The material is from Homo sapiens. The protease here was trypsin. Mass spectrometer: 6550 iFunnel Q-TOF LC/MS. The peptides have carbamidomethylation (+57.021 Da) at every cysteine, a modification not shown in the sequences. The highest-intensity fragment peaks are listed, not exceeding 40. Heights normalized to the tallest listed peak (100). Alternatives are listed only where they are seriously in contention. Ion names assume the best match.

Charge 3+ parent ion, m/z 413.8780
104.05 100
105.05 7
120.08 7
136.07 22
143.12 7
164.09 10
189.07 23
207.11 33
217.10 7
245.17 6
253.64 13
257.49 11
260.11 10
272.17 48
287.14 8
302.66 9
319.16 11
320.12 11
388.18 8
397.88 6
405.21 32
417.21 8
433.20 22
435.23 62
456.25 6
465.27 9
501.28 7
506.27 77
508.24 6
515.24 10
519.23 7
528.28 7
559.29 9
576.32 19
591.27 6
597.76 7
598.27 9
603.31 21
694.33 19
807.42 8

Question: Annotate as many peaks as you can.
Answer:
* 272.17 = y2 +PR
* 435.23 = y3 +Y
* 506.27 = y4 +A
* 253.64 = y4++
* 319.16 = y5++ +M
* 694.33 = y6 +G
* 807.42 = y7 +L
* 320.12 = b3 +FDG
* 433.20 = b4 +I
* 603.31 = b6 +LG
* 528.28 = b5-H2O
* 405.21 = a4
* 189.07 = internal-GM
* 260.11 = internal-GMA
* 104.05 = immonium M
* 136.07 = immonium Y

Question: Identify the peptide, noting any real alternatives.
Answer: FDGILGMAYPR
P(correct): 99%

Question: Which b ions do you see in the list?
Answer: b3, b4 and b6.

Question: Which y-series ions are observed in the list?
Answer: y2, y3, y4, y5, y6 and y7.

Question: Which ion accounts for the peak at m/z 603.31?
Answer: m/z 603.31 corresponds to b6, i.e. the first 6 residues (FDGILG), charge 1+.